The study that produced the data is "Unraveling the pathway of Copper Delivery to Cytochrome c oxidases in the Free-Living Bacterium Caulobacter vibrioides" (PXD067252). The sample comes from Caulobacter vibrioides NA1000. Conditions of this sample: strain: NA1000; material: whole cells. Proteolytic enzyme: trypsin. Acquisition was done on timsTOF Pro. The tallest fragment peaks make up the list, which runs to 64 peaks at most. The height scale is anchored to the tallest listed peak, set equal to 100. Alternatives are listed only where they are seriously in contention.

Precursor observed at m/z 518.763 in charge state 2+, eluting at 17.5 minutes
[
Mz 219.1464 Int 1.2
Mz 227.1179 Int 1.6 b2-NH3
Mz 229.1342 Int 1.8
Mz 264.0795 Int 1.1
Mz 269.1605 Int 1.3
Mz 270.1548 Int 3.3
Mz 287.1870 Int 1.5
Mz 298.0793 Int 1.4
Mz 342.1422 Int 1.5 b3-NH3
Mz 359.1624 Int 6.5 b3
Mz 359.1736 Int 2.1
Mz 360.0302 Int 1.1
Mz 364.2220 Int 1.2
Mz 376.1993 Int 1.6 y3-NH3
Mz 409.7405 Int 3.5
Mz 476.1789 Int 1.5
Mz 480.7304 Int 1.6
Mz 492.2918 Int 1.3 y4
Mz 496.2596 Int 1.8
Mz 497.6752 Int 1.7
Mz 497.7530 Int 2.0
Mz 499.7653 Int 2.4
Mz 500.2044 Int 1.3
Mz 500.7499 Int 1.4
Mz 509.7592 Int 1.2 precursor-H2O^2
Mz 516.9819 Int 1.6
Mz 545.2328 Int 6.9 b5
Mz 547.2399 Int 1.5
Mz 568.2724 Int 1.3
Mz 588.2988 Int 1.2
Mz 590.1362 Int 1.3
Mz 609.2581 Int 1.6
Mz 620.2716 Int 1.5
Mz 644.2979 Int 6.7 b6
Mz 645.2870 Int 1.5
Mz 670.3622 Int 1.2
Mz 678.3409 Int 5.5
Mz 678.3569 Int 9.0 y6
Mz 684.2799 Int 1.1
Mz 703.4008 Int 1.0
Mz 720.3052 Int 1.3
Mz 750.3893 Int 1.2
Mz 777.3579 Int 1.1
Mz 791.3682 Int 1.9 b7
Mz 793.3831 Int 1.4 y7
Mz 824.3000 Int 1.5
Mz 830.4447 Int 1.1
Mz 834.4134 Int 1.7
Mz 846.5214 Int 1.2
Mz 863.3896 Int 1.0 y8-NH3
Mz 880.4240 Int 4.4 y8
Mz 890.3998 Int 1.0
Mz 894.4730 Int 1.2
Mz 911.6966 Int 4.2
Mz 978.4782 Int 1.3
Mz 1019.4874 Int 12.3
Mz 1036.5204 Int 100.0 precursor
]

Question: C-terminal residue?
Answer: R = arginine.

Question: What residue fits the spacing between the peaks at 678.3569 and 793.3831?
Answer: Observed difference: 115.0262. Matching residue: asparagine (N) with deamidation. Residue mass: 115.0269.

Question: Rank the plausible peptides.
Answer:
- RSN[Deamidated]GEVFAR, probability 99%

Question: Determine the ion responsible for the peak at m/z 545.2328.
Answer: Ion: b5. m/z: 545.2328. Corresponds to the first 5 residues (RSNGE), charge 1+.